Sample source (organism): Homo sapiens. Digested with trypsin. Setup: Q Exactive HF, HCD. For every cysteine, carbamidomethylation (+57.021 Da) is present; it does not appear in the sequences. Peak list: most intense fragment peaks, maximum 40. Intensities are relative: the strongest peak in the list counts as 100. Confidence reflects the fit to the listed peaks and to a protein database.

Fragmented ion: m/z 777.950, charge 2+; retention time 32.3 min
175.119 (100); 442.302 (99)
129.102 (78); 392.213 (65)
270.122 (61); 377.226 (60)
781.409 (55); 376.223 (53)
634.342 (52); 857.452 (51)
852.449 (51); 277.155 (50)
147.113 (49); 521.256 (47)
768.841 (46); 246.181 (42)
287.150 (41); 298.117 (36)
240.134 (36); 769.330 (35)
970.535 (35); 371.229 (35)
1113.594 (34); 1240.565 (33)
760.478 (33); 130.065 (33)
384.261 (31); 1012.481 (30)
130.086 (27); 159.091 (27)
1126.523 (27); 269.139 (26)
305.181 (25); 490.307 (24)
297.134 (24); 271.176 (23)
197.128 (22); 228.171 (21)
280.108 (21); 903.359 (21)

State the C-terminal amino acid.
Lysine, symbol K.

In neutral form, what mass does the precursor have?
Evaluating 2 × (m/z − 1.00728) gives 1553.885 Da.

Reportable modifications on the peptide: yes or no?
No, none.

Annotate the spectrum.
{"147.113": "y1 +K", "246.181": "y2 +V", "442.302": "y4 +PV", "857.452": "y7 +HYD", "970.535": "y8 +L", "371.229": "b3 +EKL", "1113.594": "b9", "129.102": "y1-H2O", "130.086": "y1-NH3", "228.171": "y2-H2O", "240.134": "b2-H2O"}

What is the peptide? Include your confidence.
EKLTLLHYDPVVK
Estimated confidence: 99%